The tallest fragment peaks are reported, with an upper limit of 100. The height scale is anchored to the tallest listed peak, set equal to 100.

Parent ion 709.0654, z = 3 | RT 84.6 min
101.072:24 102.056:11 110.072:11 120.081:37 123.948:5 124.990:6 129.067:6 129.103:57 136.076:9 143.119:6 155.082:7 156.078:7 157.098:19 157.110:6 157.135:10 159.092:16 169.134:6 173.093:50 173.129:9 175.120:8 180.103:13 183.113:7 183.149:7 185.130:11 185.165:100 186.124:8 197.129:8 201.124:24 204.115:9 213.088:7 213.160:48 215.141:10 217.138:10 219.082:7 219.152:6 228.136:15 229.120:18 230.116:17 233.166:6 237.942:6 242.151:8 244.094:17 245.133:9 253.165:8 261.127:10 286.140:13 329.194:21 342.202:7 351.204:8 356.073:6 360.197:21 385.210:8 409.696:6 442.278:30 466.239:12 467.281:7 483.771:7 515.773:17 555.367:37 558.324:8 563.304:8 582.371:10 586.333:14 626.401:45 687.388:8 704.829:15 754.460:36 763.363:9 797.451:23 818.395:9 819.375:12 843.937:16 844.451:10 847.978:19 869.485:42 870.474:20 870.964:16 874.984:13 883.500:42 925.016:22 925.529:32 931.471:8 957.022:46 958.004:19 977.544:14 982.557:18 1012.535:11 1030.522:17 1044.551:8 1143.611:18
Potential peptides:
- VLM(ox)ATNRIDILDQALLRPG 0.99
Modified residues: oxidation on M3
Error: +0.9 ppm
Intensity explained: 55%
Bond coverage: 13 of 18
Precursor neutral mass: 2124.174 Da
Cleavage: one end was not made by the enzyme
Peak identities: 185.165: a2, 173.093: y2, 213.160: b2, 957.022: y17²⁺, 626.401: y6, 883.500: y16²⁺, 869.485: y8, 555.367: y5, 754.460: y7, 442.278: y4, 101.072: immonium Q, 201.124: int ID-CO, 797.451: y14²⁺, 925.016: y17-CH4SO²⁺, 329.194: y3, 360.197: b3, 847.978: y15²⁺, 1143.611: b10, 982.557: y9, 229.120: int ID, 1030.522: b9, 515.773: b9²⁺, 244.094: int DQ, 874.984: y16-NH3²⁺, 185.130: int AL, 1012.535: b9-H2O, 157.135: int AL-CO, 261.127: int LM(ox), 563.304: b10-H2O²⁺, 342.202: int IDI, 219.082: int M(ox)A, 155.082: y2-H2O

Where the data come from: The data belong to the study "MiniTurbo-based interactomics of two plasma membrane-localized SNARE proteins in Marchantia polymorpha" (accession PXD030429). Organism of origin: Marchantia polymorpha. Digested with trypsin. Setup: Q Exactive, HCD.